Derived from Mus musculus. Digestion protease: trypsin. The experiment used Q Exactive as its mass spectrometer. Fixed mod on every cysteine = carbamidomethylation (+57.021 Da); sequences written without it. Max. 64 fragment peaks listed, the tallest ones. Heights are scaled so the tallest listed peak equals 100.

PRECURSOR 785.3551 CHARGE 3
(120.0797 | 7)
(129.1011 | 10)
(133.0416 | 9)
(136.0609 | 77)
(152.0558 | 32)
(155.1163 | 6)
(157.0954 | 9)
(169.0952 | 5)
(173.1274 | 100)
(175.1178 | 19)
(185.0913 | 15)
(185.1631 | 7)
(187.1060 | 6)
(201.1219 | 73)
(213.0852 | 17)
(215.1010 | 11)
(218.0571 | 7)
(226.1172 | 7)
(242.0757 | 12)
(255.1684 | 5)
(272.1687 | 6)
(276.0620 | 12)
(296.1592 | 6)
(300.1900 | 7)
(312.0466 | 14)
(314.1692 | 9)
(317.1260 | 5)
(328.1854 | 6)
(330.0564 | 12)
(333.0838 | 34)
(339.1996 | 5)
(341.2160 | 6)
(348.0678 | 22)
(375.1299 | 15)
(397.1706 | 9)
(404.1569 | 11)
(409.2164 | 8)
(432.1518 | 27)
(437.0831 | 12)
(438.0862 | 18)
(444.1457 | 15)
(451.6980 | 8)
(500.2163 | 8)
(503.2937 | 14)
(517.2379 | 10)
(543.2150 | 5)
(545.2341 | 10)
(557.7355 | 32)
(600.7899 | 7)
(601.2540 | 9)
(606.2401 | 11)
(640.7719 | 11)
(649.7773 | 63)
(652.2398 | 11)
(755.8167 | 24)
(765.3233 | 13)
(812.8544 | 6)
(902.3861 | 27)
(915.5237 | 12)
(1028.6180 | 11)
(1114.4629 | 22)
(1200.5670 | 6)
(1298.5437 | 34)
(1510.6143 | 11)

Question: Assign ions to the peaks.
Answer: 175.1178 y1 | 409.2164 y3 | 652.2398 y4 | 765.3233 y5 | 902.3861 y6 | 451.6980 y6++ | 1114.4629 y8 | 557.7355 y8++ | 601.2540 y9++ | 1298.5437 y10 | 649.7773 y10++ | 1510.6143 y12 | 755.8167 y12++ | 201.1219 b2 | 300.1900 b3 | 517.2379 b5 | 640.7719 y10-H2O++ | 339.1996 b4-H2O | 173.1274 a2 | 129.1011 internal-VG-CO | 157.0954 internal-VG | 185.0913 internal-PS | 187.1060 internal-DV-CO | 213.0852 internal-PD | 215.1010 internal-DV | 218.0571 internal-GC | 276.0620 internal-CD | 317.1260 internal-VGC | 328.1854 internal-DVL | 333.0838 internal-GCD | 375.1299 internal-CDV | 397.1706 internal-PDPS | 432.1518 internal-VGCD | 120.0797 Imm-F | 133.0416 Imm-C(cam)

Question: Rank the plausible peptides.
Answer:
1. SLVGCDVLPDPSPDHLY(ph)SFR (confident, 98%)

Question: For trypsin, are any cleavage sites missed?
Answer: Missed sites: 0.

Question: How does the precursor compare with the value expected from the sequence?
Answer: By calculation the m/z is 785.3556, which means an error of -0.6 ppm.

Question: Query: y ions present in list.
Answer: y1, y3, y4, y5, y6, y8, y9, y10 and y12.